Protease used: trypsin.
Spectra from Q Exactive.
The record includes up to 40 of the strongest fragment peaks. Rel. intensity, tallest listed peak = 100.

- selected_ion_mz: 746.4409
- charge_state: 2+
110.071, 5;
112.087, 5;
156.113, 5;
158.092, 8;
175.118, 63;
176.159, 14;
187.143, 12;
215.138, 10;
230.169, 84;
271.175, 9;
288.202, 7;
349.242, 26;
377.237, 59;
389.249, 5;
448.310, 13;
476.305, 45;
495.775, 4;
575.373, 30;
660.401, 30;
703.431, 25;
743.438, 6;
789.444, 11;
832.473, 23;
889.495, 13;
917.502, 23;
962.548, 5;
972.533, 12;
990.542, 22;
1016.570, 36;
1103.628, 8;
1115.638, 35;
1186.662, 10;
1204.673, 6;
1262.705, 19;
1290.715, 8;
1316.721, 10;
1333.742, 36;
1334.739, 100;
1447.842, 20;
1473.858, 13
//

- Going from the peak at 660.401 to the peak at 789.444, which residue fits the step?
  The spacing comes out at 129.043. That corresponds to glutamate (E), residue mass 129.043.

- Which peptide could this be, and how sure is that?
  [+229.1629]-FVVQEGTLTIR
ID confidence: 0.99

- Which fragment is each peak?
  * 112.09 = Imm-R-NH3
* 158.09 = y1-NH3
* 175.12 = y1
* 187.14 = int(TL-CO)
* 215.14 = int(TL)
* 230.17 = whole tag
* 271.18 = y2-NH3
* 288.20 = y2
* 349.24 = a1
* 377.24 = b1
* 389.25 = y3
* 448.31 = a2
* 476.31 = b2
* 575.37 = b3
* 660.40 = y6
* 703.43 = b4
* 789.44 = y7
* 832.47 = b5
* 889.50 = b6
* 917.50 = y8
* 962.55 = a7
* 972.53 = b7-H2O
* 990.54 = b7
* 1016.57 = y9
* 1103.63 = b8
* 1115.64 = y10
* 1186.66 = b9-H2O
* 1204.67 = b9

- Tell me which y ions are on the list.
  y1, y2, y3, y6, y7, y8, y9 and y10.

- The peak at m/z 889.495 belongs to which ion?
  You are looking at b6 at m/z 889.495, which corresponds to the first 6 residues (FVVQEG), charge 1+.